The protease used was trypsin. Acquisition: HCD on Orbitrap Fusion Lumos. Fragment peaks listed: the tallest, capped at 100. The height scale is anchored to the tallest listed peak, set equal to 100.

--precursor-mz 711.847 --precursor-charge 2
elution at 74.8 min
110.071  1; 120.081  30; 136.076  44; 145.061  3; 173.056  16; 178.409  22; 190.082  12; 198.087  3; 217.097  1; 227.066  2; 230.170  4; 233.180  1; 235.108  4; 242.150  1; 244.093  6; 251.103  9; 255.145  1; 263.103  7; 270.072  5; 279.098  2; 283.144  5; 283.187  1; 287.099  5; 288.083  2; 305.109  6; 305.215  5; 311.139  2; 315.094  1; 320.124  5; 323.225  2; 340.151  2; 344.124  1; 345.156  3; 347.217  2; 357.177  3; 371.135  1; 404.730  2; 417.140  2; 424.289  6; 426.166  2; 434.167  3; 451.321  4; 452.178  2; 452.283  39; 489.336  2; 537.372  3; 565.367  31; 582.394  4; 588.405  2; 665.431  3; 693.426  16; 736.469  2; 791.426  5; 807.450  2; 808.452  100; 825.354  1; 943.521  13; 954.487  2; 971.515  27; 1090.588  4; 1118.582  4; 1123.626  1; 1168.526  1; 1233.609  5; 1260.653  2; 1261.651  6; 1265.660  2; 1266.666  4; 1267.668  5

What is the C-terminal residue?
N = asparagine.

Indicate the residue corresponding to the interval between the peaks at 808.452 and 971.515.
For a gap of 163.063, the match is tyrosine (Y), with residue mass 163.063.

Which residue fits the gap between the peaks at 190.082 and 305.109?
The difference is 115.027, which corresponds to aspartate (D), residue mass 115.027.

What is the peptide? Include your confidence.
[TMTpro]-FLQDYFDGN
Conf.: very high, 99%

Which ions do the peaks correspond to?
120.081 immonium F, 136.076 immonium Y, 173.056 y2-NH3+, 190.082 y2+, 235.108 internal FD-CO, 242.150 internal LQ, 244.093 internal QD, 251.103 internal DY-CO, 263.103 internal FD, 279.098 internal DY, 283.144 internal YF-CO, 287.099 y3-H2O+, 288.083 y3-NH3+, 305.109 y3+, 305.215 whole tag, 311.139 internal YF, 320.124 internal FDG, 357.177 internal LQD, 424.289 a1+, 426.166 internal DYF, 434.167 y4-H2O+, 452.178 y4+, 452.283 b1+, 537.372 a2+, 565.367 b2+, 665.431 a3+, 693.426 b3+, 791.426 b4-NH3+, 808.452 b4+, 943.521 a5+, 954.487 b5-NH3+, 971.515 b5+, 1090.588 a6+, 1118.582 b6+, 1233.609 b7+

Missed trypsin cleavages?
Missed sites: 0.

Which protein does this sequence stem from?
Protein disulfide-isomerase A3 (PDIA3, P30101), residues 352 to 360.